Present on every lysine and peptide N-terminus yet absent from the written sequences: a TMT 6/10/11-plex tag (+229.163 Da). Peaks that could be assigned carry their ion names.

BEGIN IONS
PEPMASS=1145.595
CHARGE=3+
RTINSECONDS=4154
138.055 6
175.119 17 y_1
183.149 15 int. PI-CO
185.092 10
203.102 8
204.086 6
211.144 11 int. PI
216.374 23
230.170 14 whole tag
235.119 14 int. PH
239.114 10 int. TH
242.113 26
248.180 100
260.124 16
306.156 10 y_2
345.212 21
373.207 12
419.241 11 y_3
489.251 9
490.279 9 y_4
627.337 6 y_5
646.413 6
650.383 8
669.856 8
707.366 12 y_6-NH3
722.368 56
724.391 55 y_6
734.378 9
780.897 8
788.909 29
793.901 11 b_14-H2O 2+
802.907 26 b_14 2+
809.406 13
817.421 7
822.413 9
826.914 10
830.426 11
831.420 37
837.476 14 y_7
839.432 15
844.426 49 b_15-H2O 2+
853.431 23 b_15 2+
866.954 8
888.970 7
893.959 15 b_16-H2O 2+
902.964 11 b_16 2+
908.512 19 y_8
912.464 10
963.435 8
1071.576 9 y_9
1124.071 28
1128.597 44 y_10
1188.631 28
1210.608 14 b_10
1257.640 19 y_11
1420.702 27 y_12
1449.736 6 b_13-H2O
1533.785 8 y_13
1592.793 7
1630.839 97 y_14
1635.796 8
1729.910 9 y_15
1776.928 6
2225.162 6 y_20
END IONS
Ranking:
1) TTGIVLDSGDGVTHTVPIYEGYALPHAIMR with a sodium ion in place of a proton (+21.982 Da) (unlocalised) | 0.90
Protein: Actin (Q6U1K1)
Residues: 149-178
Measured neutral mass: 3433.763 Da

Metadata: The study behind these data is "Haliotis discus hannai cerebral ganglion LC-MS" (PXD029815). Sample origin: Haliotis discus hannai. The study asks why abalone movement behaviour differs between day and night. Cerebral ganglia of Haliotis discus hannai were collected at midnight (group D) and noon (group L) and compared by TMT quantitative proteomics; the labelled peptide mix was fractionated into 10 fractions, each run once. Sample conditions: run type: fraction series; material: cerebral ganglion; time of day: 00:00 (group D) and 12:00 (group L) mixed in TMT set. Proteolytic enzyme: trypsin. For these measurements the instrument was LTQ FT and fragmentation was done by HCD.